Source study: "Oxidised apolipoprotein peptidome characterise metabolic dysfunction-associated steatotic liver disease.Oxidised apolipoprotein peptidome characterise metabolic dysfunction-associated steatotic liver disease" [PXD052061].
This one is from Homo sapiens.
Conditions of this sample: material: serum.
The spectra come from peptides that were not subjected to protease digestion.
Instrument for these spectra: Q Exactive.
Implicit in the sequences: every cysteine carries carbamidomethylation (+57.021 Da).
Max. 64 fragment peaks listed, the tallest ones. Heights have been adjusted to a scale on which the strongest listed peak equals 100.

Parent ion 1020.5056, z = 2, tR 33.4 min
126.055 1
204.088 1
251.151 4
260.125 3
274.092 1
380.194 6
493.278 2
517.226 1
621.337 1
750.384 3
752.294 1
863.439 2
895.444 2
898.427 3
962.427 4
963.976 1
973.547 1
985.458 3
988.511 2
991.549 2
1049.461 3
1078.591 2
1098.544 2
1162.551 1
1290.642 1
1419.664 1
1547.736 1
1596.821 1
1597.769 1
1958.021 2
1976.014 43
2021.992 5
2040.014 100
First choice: LHELQEKLSPLGEEM[Oxidation]RD, high, 99%
Formula: C86H142N24O31S; Calculated mass: 2038.9994 Da; Error: -1.3 ppm; Matched intensity: 72%; Backbone bonds with an ion: 10 of 16; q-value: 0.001; Protein: Apolipoprotein A-I (APOA1, P02647); Location: 158-174; Neutral mass: 2038.997 Da; Residues whose order the peaks leave open: P10-L11, G12-D17
Fragment assignments:
b2 251.151
b3 380.194
b4 493.278
b5 621.337
b6 750.384
y6 752.294
y15-CH4SO^2 863.439
y15^2 895.444
y8-CH4SO 898.427
y8 962.427
y16^2 963.976
b8-H2O 973.547
y9-CH4SO 985.458
p-CH4SO^2 988.511
b8 991.549
y9 1049.461
b9 1078.591
y10-CH4SO 1098.544
y10 1162.551
y11 1290.642
y12 1419.664
y13 1547.736
y14-CH4SO 1596.821
p 2040.014